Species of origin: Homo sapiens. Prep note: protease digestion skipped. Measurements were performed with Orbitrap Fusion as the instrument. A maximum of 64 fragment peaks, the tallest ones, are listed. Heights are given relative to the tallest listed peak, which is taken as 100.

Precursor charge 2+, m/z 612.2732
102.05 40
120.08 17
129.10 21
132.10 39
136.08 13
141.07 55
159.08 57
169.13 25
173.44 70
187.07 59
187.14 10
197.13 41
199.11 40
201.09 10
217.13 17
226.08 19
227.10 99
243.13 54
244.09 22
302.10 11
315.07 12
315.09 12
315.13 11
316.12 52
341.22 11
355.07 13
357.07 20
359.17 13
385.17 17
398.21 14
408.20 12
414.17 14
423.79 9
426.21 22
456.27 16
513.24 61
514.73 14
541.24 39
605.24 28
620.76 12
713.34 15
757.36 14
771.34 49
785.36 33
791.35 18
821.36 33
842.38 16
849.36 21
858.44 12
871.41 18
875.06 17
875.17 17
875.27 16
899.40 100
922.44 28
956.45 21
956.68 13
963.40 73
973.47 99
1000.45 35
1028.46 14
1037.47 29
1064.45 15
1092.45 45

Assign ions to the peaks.
899.40 is b8-CH4SO, 973.47 is y8-CH4SO, 963.40 is b8, 187.07 is b2, 159.08 is a2, 243.13 is y2-H2O, 1092.45 is b9, 102.05 is immonium E, 541.24 is b5-CH4SO, 132.10 is y1, 785.36 is b7-CH4SO, 821.36 is a7, 1037.47 is y8, 605.24 is b5, 922.44 is y7, 849.36 is b7, 120.08 is immonium F, 1064.45 is a9, 359.17 is internal-PFN, 858.44 is y7-CH4SO, 302.10 is b3

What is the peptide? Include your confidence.
GEDM(ox)RPFNEL (confidence 99%)

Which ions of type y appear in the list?
y1, y7 and y8.

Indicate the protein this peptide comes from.
Protein TANC1 (TANC1, Q9C0D5), residues 1325 to 1334.

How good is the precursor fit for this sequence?
Theoretical m/z 612.2717; mass error +2.5 ppm.